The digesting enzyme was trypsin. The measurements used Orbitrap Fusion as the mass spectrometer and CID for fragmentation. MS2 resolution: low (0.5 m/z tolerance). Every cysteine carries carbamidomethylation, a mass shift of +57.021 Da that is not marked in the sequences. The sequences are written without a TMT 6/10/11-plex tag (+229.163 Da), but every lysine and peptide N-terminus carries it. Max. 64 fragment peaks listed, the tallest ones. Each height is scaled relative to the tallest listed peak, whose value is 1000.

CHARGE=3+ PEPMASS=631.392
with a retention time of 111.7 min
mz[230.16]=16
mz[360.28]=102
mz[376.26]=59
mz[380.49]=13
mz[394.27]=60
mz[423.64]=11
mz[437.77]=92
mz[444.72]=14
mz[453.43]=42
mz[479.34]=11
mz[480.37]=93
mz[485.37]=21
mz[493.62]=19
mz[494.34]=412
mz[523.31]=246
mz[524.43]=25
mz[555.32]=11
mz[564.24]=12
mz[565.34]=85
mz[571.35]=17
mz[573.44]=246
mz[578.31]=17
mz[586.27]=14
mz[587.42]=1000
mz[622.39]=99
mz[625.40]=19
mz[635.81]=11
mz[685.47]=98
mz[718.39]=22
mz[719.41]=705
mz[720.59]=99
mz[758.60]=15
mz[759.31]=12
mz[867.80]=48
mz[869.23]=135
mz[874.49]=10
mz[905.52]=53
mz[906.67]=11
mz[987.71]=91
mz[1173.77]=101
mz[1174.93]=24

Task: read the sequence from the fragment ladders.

The precursor has m/z 631.392 and charge 3+, which gives a neutral mass of 1891.154 Da.

y series, read from the C-terminus, beginning at water plus a proton (19.018):
y1 376.26: +357.24 = K(+229.16)
y2 523.31: +147.05 = F
y3 622.39: +99.08 = V
y4 719.41: +97.02 = P
y5 905.52: +186.11 = W
Intact peptide (MH+) less the final y ion: 986.64 = unidentified residues

Start at 1.007 (a proton) and follow the b series from the N-terminus:
b? 874.49: +873.48 = unidentified residues
b? 987.71: +113.22 = L/I
b? 1173.77: +186.06 = W

So far the sequence reads (873.48 Da)LWPVFK, with masses in place of the unread parts. Mass does not tell L from I, so L stands for either.

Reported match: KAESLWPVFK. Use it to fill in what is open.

873.48: (tmt)-K(tmt)AES, 873.533 by calculation
Total: 1891.154 Da calculated, 1891.154 Da from the precursor.

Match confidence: 0.99
Fragment matches: 587.42 is b1 or b6(2+); 719.41 is y4; 494.34 is b5(2+); 523.31 is y2; 360.28 is y4(2+); 1173.77 is b6; 622.39 is y3; 720.59 is y4 M+1; 685.47 is b8(2+); 437.77 is b4(2+); 987.71 is b5; 394.27 is b3(2+); 376.26 is y1; 905.52 is y5; 453.43 is y5(2+); 524.43 is y2 M+1; 1174.93 is b6 M+1; 485.37 is b5-H2O(2+); 906.67 is y5 M+1; 874.49 is b4